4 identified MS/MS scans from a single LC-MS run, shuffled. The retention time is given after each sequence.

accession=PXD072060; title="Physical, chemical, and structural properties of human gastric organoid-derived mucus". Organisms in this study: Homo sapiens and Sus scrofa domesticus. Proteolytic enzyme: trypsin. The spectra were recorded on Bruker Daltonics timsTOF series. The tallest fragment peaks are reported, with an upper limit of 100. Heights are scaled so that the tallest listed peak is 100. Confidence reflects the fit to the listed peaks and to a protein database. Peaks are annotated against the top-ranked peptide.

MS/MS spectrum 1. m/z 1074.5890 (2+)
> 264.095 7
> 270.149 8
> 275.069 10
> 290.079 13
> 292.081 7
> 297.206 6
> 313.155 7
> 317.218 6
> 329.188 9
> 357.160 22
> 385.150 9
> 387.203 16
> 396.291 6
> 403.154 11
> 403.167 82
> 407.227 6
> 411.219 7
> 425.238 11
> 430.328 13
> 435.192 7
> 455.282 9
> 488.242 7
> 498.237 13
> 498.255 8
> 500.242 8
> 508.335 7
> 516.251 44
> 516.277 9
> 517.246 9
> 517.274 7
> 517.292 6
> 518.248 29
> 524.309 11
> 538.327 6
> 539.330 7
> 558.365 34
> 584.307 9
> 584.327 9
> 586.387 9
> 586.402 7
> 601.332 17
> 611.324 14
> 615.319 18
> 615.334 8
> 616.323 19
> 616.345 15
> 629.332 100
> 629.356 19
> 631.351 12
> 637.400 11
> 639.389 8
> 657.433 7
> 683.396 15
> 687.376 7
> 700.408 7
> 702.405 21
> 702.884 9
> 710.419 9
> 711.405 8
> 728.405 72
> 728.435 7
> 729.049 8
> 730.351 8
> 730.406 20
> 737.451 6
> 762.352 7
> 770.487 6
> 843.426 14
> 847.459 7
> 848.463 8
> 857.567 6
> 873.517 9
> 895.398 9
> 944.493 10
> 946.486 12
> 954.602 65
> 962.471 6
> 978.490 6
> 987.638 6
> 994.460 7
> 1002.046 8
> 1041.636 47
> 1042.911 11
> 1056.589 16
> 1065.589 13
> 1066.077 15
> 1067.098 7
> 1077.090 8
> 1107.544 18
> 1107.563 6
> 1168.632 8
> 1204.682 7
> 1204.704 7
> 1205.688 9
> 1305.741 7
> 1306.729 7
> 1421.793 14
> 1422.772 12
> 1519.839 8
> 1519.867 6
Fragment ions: b(5) (629.332); b(3) (403.167); b(6) (728.405); y(9) (954.602); y(10) (1041.636); b(4) (516.251); y(5) (558.365); b(9) (1107.544); prec-NH3^2+ (1066.077); b(5)-H2O (611.324); b(7) (843.426); prec-H2O^2+ (1065.589); b(2) (290.079); b(4)-H2O (498.237); b(8) (944.493); b(3)-H2O (385.150); y(16)^2+ (873.517); y(14) (1519.839); a(6) (700.408); y(6) (657.433); internal YSPS (435.192); y(11) (1204.704); y(12) (1305.741); y(3) (317.218)
Possible identities:
* EC[Carbamidomethyl]IILVDTYSPSLVQLVAK [secure]
Retention time: 63.4 min

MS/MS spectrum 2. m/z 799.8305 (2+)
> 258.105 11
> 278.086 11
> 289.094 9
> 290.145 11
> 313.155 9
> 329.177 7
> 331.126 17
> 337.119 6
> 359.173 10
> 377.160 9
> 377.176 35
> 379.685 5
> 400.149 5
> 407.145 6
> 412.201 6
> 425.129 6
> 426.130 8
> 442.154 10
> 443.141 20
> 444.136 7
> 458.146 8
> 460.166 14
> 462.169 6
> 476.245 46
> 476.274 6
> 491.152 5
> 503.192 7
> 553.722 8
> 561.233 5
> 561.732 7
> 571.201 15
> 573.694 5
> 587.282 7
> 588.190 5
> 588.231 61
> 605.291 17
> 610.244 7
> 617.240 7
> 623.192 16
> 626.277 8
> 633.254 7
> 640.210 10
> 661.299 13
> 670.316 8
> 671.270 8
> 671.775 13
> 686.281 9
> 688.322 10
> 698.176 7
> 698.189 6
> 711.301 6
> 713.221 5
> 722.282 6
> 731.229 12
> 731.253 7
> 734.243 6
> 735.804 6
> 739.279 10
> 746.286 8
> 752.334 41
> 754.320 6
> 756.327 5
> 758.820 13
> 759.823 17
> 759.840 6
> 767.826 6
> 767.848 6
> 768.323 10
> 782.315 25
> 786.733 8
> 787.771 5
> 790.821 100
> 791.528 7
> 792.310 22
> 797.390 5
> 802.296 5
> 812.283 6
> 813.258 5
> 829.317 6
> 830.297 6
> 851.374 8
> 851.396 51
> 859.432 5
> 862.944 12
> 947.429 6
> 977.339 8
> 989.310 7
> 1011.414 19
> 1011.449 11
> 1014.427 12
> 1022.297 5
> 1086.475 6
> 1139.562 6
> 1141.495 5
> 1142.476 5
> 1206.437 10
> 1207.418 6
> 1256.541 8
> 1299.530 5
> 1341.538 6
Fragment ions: prec-H2O^2+ (790.821); b(5) (588.231); y(7) (851.396); y(4) (476.245); y(6) (752.334); y(3) (377.176); b(4)-NH3 (443.141); y(8) (1011.414); internal SDQ (331.126); y(5) (605.291); b(5)-NH3 (571.201); b(4) (460.166); y(11)^2+ isotope (671.775); b(6)-NH3 (731.229); b(2) (258.105); y(2) (290.145); y(3)-H2O (359.173); prec-CH4SO^2+ isotope (768.323); b(4)-H2O (442.154); y(6)-CH4SO (688.322); internal QC[Carbamidomethyl] (289.094); y(11)^2+ (671.270); b(8)-NH3 (977.339); internal DQC[Carbamidomethyl]V (503.192); y(9)-NH3^2+ (561.732); y(5)-H2O (587.282); b(7)-NH3 (830.297); y(8)-CH4SO (947.429); y(11) (1341.538); y(12)^2+ (735.804); prec-CH4SO^2+ (767.826); b(7)-H2O (829.317); internal SDQC[Carbamidomethyl] (491.152); y(9)-H2O^2+ (561.233)
Possible identities:
* QESDQC[Carbamidomethyl]VM[Oxidation]EVSDR [secure]
Retention time: 14.5 min

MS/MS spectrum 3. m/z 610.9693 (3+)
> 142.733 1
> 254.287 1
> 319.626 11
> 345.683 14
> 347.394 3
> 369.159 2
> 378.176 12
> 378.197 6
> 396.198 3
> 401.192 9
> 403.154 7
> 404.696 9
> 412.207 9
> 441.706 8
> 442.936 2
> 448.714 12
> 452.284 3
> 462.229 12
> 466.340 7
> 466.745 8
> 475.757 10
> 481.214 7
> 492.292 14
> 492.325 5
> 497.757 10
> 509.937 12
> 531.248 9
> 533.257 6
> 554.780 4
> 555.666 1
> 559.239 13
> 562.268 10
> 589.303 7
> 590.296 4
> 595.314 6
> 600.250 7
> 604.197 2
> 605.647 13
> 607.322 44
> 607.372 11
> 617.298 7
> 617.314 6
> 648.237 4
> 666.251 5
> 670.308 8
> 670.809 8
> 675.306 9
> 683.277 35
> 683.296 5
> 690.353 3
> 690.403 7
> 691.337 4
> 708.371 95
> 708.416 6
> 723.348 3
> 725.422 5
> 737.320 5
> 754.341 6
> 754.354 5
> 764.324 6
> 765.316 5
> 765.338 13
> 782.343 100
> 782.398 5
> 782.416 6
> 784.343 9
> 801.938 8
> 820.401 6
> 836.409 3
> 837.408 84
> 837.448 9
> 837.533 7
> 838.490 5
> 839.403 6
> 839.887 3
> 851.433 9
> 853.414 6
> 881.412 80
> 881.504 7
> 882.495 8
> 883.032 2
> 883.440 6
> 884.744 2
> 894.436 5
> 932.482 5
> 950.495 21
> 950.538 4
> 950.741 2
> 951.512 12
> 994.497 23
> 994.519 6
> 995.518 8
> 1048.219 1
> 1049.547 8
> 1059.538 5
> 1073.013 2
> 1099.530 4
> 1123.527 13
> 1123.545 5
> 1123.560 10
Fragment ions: b(8) (782.343); y(6) (708.371); y(7) (837.408); b(9) (881.412); y(5) (607.322); b(7) (683.277); b(10) (994.497); y(8) (950.495); y(4) (492.292); y(6)-H2O^2+ (345.683); y(8)^2+ (475.757); b(11)^2+ (562.268); b(10)^2+ (497.757); b(13)^2+ isotope (670.809); b(13)^2+ (670.308); y(9) (1049.547); y(8)-H2O^2+ (466.745); b(5) (481.214); y(5)-H2O (589.303); b(8)-H2O (764.324); a(9) (853.414); b(7)-NH3 (666.251); b(8)-NH3 (765.316); y(8)-H2O (932.482); b(11) (1123.545); y(5)-NH3 (590.296); y(6)-NH3 (691.337); y(6)-H2O (690.353)
Possible identities:
* ASQHGSDVVIETDFGLR [secure]
Retention time: 41.3 min

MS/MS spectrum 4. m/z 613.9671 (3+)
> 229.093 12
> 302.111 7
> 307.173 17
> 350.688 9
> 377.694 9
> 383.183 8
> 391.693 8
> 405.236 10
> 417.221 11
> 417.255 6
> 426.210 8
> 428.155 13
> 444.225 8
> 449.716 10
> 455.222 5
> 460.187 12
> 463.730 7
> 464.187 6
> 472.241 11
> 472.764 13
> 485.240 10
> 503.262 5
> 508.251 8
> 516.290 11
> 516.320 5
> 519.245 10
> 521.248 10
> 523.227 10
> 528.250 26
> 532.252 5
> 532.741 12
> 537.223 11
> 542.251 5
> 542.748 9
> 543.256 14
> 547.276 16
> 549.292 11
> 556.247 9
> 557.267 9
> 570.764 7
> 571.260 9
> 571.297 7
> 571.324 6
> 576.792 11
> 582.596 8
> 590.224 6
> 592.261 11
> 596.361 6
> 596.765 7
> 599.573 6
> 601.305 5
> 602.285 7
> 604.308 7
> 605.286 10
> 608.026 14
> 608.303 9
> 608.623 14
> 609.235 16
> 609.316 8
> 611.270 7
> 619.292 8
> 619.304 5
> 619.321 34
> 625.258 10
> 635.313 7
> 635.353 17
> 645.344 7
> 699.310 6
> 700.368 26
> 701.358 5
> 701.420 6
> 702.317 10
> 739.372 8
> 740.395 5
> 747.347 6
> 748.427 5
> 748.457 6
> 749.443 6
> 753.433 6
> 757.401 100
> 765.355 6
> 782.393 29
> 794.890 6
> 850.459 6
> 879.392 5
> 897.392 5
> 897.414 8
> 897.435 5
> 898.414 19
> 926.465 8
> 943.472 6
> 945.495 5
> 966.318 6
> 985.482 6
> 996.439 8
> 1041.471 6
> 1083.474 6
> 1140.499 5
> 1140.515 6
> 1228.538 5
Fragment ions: y(7) (757.401); b(6) (619.321); b(7) (782.393); y(6) (700.368); y(5)^2+ (307.173); y(3) (417.221); y(4) (516.290); y(8)^2+ (472.241); y(12)-NH3^2+ (702.317); y(9)-NH3^2+ (521.248); y(6)^2+ (350.688); y(7)-H2O (739.372); b(7)-NH3^2+ (383.183); b(8) (897.414); b(7)^2+ (391.693); y(8)-NH3 (926.465); y(8)-NH3^2+ (463.730); b(10)^2+ (570.764); b(6)-NH3 (602.285); b(7)-NH3 (765.355); b(9) (1083.474); y(8) (943.472); y(9)-NH3 (1041.471); b(10) (1140.515); b(9)^2+ (542.251); b(6)-H2O (601.305); b(8)-H2O (879.392)
Possible identities:
* SGKFQAYDWGSPVQNR [secure]
Retention time: 32.8 min